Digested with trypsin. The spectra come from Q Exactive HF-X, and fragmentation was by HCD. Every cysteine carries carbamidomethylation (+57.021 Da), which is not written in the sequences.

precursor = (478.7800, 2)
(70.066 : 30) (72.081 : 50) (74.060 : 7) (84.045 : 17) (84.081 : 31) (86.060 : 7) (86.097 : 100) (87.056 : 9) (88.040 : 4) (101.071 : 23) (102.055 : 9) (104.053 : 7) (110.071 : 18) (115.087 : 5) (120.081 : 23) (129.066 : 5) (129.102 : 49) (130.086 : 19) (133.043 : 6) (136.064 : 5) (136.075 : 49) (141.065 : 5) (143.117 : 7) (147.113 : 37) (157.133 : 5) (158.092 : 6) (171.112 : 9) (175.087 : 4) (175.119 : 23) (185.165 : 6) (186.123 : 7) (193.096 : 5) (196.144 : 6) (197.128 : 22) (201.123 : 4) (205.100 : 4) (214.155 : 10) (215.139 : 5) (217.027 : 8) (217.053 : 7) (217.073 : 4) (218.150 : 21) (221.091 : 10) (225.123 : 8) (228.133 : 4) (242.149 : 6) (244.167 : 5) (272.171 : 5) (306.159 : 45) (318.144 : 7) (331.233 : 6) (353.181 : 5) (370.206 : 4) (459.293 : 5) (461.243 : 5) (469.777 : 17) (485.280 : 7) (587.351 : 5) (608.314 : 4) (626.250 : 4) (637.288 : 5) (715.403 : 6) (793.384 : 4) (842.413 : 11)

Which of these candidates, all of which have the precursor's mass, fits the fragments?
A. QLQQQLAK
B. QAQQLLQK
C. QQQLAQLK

Candidate A. The counts of b and y ions that match are 8 for A, 1 for B and 2 for C.

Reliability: near certain, 99%
Annotated peaks: immonium L/I 86.097, y1-H2O 129.102, y1 147.113, immonium K-NH3 84.081, a1 101.071, y2 218.150, y1-NH3 130.086, parent-H2O 2+ 469.777, immonium Q-NH3 84.045, a2 214.155, b2-NH3 225.123, y3 331.233, y6 715.403, b2 242.149, y5 587.351, y4 459.293, b3-NH3 353.181, y2-NH3 201.123, b5-H2O 608.314, b3 370.206